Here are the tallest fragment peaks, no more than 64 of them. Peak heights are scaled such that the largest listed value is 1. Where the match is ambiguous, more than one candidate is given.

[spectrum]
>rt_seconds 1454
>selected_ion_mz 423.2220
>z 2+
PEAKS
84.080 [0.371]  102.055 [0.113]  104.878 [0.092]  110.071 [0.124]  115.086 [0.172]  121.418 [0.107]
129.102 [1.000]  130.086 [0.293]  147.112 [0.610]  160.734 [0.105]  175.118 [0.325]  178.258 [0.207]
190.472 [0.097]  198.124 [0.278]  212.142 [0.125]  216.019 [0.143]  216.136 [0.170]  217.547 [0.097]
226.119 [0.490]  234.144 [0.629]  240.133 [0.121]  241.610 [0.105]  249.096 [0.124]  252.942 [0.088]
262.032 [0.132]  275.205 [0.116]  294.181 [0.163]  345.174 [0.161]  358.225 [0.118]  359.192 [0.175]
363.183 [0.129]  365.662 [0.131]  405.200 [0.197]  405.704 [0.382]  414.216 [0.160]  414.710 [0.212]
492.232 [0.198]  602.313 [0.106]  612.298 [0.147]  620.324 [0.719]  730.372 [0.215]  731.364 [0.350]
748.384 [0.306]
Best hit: PQKEESK
Certainty: 99%
Modifications: none
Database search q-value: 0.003
Observed mass: 844.429 Da
Peptide ends: one end was not made by the enzyme
Stretches of unproven order: none
Peak identities:
147.11,y1
234.14,y2
363.18,y3
492.23,y4
620.32,y5
748.38,y6
226.12,b2
612.30,b5
129.10,y1-H2O
130.09,y1-NH3
216.14,y2-H2O
345.17,y3-H2O
602.31,y5-H2O
730.37,y6-H2O
198.12,a2
414.22,precursor-H2O^2
414.71,precursor-NH3^2
84.08,imm(K-NH3)
102.06,imm(E)

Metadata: Conditions of this sample: organism: Saccharomyces cerevisiae. Proteins were proteolysed with trypsin. Fragmentation: HCD.